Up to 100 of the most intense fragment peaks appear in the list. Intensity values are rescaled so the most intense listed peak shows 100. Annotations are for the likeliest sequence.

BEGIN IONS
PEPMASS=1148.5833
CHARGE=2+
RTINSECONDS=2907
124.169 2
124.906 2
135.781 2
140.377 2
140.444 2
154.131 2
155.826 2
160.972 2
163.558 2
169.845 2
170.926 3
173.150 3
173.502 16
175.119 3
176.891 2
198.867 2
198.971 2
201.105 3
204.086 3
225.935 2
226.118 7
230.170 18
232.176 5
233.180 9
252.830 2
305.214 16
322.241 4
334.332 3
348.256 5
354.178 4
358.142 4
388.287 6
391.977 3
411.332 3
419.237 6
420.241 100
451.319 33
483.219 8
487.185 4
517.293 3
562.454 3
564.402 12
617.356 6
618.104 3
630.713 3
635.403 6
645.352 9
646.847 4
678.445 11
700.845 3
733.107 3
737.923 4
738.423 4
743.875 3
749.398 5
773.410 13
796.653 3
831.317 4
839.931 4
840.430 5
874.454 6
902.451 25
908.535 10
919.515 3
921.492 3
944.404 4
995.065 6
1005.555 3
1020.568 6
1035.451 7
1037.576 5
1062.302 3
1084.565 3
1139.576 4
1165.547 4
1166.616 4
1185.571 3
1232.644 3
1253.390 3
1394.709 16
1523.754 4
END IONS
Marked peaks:
451.32,y1
564.40,y2
678.45,y3
908.54,y5
1037.58,y6
1166.62,y7
1394.71,y9
1523.75,y10
420.24,b1
517.29,b2
645.35,b3
773.41,b4
902.45,b5
617.36,a3
874.45,a5
1139.58,parent-H2O 2+
226.12,internal PQ
354.18,internal PQQ
358.14,internal EPM
483.22,internal PQQE
487.19,internal EPME
305.21,tag ion
Candidates:
1. [TMTpro]-DPQQEPMEETENLK[TMTpro] 0.99
Modified residues: a TMTpro tag on the N-terminus and a TMTpro tag on K14; Chemical formula: C85[13C]14H160N20[15N]4O35S; Monoisotopic mass: 2295.1550 Da; Intensity explained: 57%; Bonds covered: 11 of 13; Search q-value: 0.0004; Species: Rattus norvegicus; Measured neutral mass: 2295.152 Da; Order not shown by the fragments: P6-M7, T10-E11

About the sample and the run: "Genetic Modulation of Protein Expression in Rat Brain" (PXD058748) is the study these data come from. The sample material stems from Rattus norvegicus. Sample details: material: whole brain. enzyme=trypsin. Fragmentation was carried out by HCD, with Orbitrap Fusion as the instrument.